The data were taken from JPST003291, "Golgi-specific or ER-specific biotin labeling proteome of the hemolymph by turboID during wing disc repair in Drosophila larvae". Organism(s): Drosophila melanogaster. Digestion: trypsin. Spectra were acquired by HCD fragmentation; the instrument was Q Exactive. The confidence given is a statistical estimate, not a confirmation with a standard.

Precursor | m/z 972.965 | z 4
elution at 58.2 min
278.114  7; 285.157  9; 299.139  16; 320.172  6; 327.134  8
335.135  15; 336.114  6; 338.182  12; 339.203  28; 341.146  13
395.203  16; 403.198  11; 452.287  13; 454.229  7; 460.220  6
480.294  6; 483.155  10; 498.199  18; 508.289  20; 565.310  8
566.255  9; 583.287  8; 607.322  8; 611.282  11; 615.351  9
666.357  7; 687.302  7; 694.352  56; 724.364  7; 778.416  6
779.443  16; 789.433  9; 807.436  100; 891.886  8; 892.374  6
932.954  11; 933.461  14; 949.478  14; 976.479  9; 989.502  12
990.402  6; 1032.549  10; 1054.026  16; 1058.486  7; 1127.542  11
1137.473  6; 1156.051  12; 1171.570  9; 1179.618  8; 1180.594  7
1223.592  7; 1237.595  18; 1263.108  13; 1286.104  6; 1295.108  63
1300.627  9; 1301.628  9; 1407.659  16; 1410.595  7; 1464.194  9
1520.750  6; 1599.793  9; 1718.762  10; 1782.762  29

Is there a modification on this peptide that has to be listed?
Yes - oxidation on M19.

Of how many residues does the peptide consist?
The peptide is 33 residues long.

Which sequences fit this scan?
LSHGLGEIPQFSWFHQIEM(+15.99)GYDPQLIYYNGIGY, probability 0.99

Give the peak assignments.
{"338.182": "b(3)", "395.203": "b(4)", "508.289": "b(5)", "565.310": "b(6)", "694.352": "b(7)", "807.436": "b(8)", "1032.549": "b(10)", "1179.618": "b(11)", "1599.793": "b(14)", "932.954": "b(16)²⁺", "989.502": "b(17)²⁺", "1054.026": "b(18)²⁺", "1127.542": "b(19)²⁺", "1156.051": "b(20)²⁺", "1237.595": "b(21)²⁺", "1295.108": "b(22)²⁺", "1407.659": "b(24)²⁺", "1464.194": "b(25)²⁺", "976.479": "b(25)³⁺", "1520.750": "b(26)²⁺", "320.172": "b(3)-H2O", "789.433": "b(8)-H2O", "1286.104": "b(22)-H2O²⁺", "480.294": "a(5)", "666.357": "a(7)", "779.443": "a(8)", "278.114": "internal YN", "285.157": "internal NGI", "299.139": "internal YY-CO", "327.134": "internal YY", "335.135": "internal YNG", "339.203": "internal IPQ", "341.146": "internal DPQ", "452.287": "internal PQLI", "454.229": "internal DPQL", "460.220": "internal PQFS", "483.155": "internal M(+15.99)GYD", "498.199": "internal YYNG", "615.351": "internal PQLIY", "778.416": "internal PQLIYY", "933.461": "b(16)²⁺ isotope"}